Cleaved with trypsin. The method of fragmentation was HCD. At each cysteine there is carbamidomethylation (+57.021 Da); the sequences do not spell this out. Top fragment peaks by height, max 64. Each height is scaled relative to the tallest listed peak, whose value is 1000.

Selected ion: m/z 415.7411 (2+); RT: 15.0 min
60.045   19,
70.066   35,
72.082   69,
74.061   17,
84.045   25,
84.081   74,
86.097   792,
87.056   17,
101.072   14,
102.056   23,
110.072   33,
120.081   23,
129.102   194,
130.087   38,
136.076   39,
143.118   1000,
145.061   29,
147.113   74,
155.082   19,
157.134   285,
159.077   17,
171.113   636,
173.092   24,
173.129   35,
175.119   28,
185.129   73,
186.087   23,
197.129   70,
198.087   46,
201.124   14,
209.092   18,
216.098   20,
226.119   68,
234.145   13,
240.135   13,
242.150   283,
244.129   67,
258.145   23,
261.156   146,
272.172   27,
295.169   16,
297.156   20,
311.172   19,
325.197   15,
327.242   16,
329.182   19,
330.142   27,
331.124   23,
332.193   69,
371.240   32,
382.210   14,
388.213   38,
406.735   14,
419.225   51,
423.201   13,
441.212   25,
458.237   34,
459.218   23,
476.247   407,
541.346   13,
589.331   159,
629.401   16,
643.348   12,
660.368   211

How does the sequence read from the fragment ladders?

The precursor, m/z 415.7411 with charge state 2+, has neutral mass 829.468 Da.

Here is the y series, read from the C-terminus and starting from water plus a proton (19.018):
y1 147.113: +128.095 = K
y2 261.156: +114.043 = N
y3 332.193: +71.037 = A
y4 419.225: +87.032 = S
y5 476.247: +57.022 = G
y6 589.331: +113.084 = L/I
y7 660.368: +71.037 = A
Subtract the last y ion from the whole peptide (MH+): 170.11 = a gap (could be A + V, or G + L/I, in either order)

Stepping through the b ions from the N-terminus, beginning from a proton (1.007):
b2 171.113: +170.106 = a gap (could be A + V, or G + L/I, in either order)
b3 242.150: +71.037 = A

That gives (170.106 Da)ALGSANK; these steps do not settle the rest. Leu and Ile weigh the same, so both are written L.

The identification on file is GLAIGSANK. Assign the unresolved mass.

The gap of 170.106 is GL, calculated 170.106.
Peptide mass: 829.466 Da (calculated).

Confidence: confident
Annotation: 60.045 = immonium S | 84.081 = immonium K-NH3 | 86.097 = immonium L/I | 87.056 = immonium N | 129.102 = y1-H2O | 130.087 = y1-NH3 | 143.118 = a2 | 145.061 = int. GS | 147.113 = y1 | 157.134 = int. LA-CO | 159.077 = int. SA | 171.113 = b2 | 185.129 = int. LA | 186.087 = int. AN | 198.087 = int. GSA-H2O | 216.098 = int. GSA | 240.135 = int. IGS-H2O | 242.150 = b3 | 244.129 = y2-NH3 | 258.145 = int. IGS | 261.156 = y2 | 295.169 = y6++ | 329.182 = int. AIGS | 330.142 = int. GSAN | 332.193 = y3 | 406.735 = p-H2O++ | 419.225 = y4 | 458.237 = y5-H2O | 459.218 = y5-NH3 | 476.247 = y5 | 589.331 = y6 | 660.368 = y7